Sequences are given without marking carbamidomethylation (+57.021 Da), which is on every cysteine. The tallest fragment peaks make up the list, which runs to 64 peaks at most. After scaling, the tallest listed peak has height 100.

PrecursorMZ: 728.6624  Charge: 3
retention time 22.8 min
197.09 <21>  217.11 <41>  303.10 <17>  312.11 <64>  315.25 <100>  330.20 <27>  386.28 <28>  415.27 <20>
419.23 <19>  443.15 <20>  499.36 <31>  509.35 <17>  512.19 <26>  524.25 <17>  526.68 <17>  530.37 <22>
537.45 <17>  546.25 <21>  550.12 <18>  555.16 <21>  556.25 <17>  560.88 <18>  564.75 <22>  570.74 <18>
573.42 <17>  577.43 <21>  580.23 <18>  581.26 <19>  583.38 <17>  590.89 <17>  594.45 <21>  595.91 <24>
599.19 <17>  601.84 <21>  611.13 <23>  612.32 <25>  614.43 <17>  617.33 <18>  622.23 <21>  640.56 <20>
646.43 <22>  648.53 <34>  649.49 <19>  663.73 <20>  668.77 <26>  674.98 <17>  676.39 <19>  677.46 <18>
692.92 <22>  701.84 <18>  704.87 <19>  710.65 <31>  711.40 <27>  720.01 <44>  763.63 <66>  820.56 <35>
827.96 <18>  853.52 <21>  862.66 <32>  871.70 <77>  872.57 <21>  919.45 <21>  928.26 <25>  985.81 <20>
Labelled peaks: y4 (419.23) | y6 +TK (648.53) | y8 +GD (820.56) | y10^2 +CK (555.16) | y11^2 +D (612.32) | y13^2 +GA (676.39) | y14^2 +S (720.01) | y16^2 +ES (827.96) | y17^2 +S (871.70) | y18^2 +I (928.26) | y19^2 +D (985.81) | b3 +(ac)-ATD (330.20) | y15^2 or y7 (763.63) | y6 M+1 (649.49)
Best match: (ac)-ATDISESSGADCKGDTKNSAK
Confidence in the match: high, 99%
Other contenders: none in contention
Mass error: +0.3 ppm | Intensity explained: 28% | Bond coverage: 11 of 20 | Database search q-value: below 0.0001 | Species: Mus musculus | Measured neutral mass: 2182.965 Da

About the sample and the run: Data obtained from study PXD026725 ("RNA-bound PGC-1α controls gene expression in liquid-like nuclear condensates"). The sample was obtained from Mus musculus. The digestion used trypsin. Fragment tolerance: 0.5 m/z.